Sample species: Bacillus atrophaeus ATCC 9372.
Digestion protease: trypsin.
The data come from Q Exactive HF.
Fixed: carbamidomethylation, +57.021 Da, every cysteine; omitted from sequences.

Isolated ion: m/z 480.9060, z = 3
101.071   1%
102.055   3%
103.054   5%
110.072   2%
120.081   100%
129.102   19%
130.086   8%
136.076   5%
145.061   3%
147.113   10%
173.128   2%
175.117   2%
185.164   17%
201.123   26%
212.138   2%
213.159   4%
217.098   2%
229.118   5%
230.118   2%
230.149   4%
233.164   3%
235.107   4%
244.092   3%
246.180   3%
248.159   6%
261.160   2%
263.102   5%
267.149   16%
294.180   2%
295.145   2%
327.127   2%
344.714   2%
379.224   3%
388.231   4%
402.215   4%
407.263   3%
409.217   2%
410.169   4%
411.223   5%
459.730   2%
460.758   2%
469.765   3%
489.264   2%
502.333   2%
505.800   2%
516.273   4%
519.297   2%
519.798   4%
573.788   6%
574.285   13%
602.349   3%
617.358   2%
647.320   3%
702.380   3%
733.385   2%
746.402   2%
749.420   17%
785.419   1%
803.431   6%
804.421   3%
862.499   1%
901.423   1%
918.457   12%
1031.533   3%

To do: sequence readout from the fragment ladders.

Precursor m/z 480.9060 at 3+ works out to 1439.696 Da neutral mass.

The y series is read from the C-terminus and starts from water plus a proton (19.018):
y1 147.113: +128.095 = K
y2 248.159: +101.046 = T
y3 411.223: +163.064 = Y
y4 574.285: +163.062 = Y
y5 702.380: +128.095 = K
y6 803.431: +101.051 = T
y7 918.457: +115.026 = D
y8 1031.533: +113.076 = L/I
Last y ion to whole peptide (MH+): 409.17 = an open gap

b-ion ladder, read starting at the N-terminus, from a single proton (1.007):
b2 295.145: +294.138 = a mass that would fit F + F
b3 410.169: +115.024 = D

Reading, N- to C-terminus: <294.138>DLDTKYYTK (unresolved stretches are given as masses). I and L are not distinguished.

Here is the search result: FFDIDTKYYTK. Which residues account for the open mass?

294.138 Da is FF, whose residues add up to 294.137.
Total: 1439.697 Da calculated, 1439.696 Da from the precursor.

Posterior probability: 0.99
Identified fragments:
  120.081 immonium F
  129.102 y1-H2O
  130.086 y1-NH3
  136.076 immonium Y
  147.113 y1
  201.123 internal DI-CO
  229.118 internal DI
  230.149 y2-H2O
  235.107 internal FD-CO
  248.159 y2
  263.102 internal FD
  267.149 a2
  295.145 b2
  402.215 y6++
  410.169 b3
  411.223 y3
  459.730 y7++
  516.273 y8++
  573.788 y9++
  574.285 y4
  647.320 y10++
  702.380 y5
  785.419 y6-H2O
  803.431 y6
  901.423 y7-NH3
  918.457 y7
  1031.533 y8
Probably mixed in: VIFLQDVK (2+), giving b2 213.159, y2 246.180, y4 489.264, y5 602.349, y6 749.420, y7 862.499